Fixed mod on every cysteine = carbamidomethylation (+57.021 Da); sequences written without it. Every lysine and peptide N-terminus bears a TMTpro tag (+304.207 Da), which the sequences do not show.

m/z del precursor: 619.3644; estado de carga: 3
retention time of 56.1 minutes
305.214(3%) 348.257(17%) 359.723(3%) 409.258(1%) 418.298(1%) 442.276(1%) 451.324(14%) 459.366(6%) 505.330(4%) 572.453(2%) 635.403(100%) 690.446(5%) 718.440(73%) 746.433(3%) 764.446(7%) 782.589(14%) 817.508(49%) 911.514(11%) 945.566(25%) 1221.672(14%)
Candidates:
#1 TVNVVQFEPSK: 0.99
Modified residues: only the fixed ones | Molecular formula: C72[13C]14H140N16[15N]4O24 | Calculated monoisotopic mass: 1855.0700 Da | Explained intensity: 87% | Cleavages seen: 7 of 10 | Neutral mass: 1855.071 Da
Fragment annotation:
y1	451.324
y3	635.403
y4	764.446
y5	911.514
b2	505.330
b4	718.440
b5	817.508
b6	945.566
b8	1221.672
y4-H2O	746.433
a4	690.446
cleaved tag	305.214

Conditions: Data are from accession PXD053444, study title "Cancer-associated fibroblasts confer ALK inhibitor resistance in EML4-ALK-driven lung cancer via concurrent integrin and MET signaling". The sample originates from Homo sapiens. Experimental condition: run type: fraction series; extract: whole proteome (no phospho-enrichment); tmt channels: vehicle (DMSO) or ALK inhibitor (AL1), monoculture or coculture with fibroblasts, 4 replicates each; fraction: 17. Digested with trypsin. Data were collected on Q Exactive.